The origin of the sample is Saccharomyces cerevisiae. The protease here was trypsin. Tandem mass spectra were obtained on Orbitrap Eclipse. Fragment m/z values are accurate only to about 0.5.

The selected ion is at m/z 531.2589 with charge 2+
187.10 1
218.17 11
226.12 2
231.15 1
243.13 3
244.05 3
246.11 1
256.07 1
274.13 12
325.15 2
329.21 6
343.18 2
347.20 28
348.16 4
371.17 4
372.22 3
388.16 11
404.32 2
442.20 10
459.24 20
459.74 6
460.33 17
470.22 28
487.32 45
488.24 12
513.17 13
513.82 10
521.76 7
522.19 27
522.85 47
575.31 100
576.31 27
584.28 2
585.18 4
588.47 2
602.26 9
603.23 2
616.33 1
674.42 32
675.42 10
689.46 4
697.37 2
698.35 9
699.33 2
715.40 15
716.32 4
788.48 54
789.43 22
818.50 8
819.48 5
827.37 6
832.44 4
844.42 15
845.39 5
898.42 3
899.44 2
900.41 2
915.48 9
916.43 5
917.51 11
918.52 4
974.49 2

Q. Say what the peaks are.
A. {"218.17": "y2", "347.20": "y3", "460.33": "y4", "689.46": "y6", "818.50": "y7", "244.05": "b2", "602.26": "b5", "715.40": "b6", "844.42": "b7", "915.48": "b8", "329.21": "y3-H2O", "226.12": "b2-H2O", "584.28": "b5-H2O", "585.18": "b5-NH3", "697.37": "b6-H2O", "698.35": "b6-NH3", "827.37": "b7-NH3", "898.42": "b8-NH3", "522.19": "prec-H2O^2", "603.23": "b5+i", "699.33": "b6-NH3+i", "716.32": "b6+i", "819.48": "y7+i", "845.39": "b7+i", "899.44": "b8-NH3+i", "916.43": "b8+i"}

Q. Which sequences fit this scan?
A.
1. NEEQTLEAK - almost certain